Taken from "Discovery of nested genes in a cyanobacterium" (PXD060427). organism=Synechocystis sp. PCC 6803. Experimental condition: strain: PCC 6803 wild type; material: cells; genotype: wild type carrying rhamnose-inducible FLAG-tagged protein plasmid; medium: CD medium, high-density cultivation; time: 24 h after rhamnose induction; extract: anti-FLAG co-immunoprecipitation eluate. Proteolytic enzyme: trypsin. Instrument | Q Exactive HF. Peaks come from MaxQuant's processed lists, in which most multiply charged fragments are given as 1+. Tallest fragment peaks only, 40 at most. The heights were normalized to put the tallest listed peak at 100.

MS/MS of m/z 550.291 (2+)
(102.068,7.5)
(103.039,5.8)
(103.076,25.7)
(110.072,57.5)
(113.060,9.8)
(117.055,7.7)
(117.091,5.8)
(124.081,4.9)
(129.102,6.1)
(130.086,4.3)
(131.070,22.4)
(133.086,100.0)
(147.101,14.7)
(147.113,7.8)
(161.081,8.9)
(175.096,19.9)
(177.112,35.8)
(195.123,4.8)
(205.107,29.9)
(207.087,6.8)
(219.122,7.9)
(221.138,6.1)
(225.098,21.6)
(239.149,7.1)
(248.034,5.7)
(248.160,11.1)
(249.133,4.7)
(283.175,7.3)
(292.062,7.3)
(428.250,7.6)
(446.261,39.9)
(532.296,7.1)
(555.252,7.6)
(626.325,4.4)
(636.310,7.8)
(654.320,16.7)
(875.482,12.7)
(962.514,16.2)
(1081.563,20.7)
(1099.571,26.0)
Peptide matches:
* HSTTQVPTTK | 0.99
Mods: none
Formula: C46H78N14O17
Theoretical neutral mass: 1098.5669 Da
Bond coverage: 6 of 9
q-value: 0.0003
Protein match: Small ribosomal subunit protein uS8 (rpsH, P73307)
Observed mass: 1098.567 Da
Stretches of unproven order: T3-Q5, P7-T8
Marked peaks: 110.072: Imm-H, 129.102: y1-H2O, 130.086: y1-NH3, 147.113: y1, 207.087: b2-H2O, 225.098: b2, 248.160: y2, 428.250: y4-H2O, 446.261: y4, 555.252: b5, 626.325: a6, 636.310: b6-H2O, 654.320: b6, 875.482: y8, 962.514: y9, 1099.571: precursor